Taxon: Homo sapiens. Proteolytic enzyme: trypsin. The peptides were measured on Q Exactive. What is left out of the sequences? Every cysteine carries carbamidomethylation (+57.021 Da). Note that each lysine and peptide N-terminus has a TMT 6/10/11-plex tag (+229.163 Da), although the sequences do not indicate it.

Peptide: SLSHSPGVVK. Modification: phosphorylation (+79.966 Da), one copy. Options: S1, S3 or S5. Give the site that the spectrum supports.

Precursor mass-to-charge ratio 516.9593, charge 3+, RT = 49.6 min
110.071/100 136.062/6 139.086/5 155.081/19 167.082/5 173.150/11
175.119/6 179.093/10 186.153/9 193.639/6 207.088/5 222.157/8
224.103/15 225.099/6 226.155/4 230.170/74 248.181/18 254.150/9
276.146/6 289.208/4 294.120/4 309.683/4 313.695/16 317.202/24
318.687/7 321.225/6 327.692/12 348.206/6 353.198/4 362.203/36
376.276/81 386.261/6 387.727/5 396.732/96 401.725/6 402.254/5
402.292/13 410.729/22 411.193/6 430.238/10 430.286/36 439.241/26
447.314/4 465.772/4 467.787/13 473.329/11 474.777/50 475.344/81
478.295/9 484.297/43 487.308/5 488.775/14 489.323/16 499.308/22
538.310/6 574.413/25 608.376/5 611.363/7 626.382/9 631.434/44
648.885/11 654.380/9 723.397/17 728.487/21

Placement on S5 fits b4^2+ at 327.692 and b4 at 654.380; placement on S3 does not. Compatible with b1 at 317.202, b4^2+ at 327.692 and b2 at 430.286: S5. Not compatible: S1. Modified at S5: SLSHS[Phospho]PGVVK.

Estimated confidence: 90%
Annotated peaks: 110.071 -> imm(H), 155.081 -> internal PG, 207.088 -> internal SH-18, 225.099 -> internal SH, 230.170 -> tag ion, 254.150 -> internal PGV, 289.208 -> a1, 317.202 -> b1, 318.687 -> b4-18^2+, 327.692 -> b4^2+, 362.203 -> b5-98^2+, 376.276 -> y1, 402.292 -> a2, 410.729 -> b6-98^2+, 411.193 -> b5^2+, 430.286 -> b2, 439.241 -> b7-98^2+, 467.787 -> y7-98^2+, 475.344 -> y2, 484.297 -> prec-98^3+, 488.775 -> b8-98^2+, 489.323 -> a3, 499.308 -> b3-18, 538.310 -> b9-98^2+, 574.413 -> y3, 626.382 -> a4, 631.434 -> y4, 654.380 -> b4, 723.397 -> b5-98, 728.487 -> y5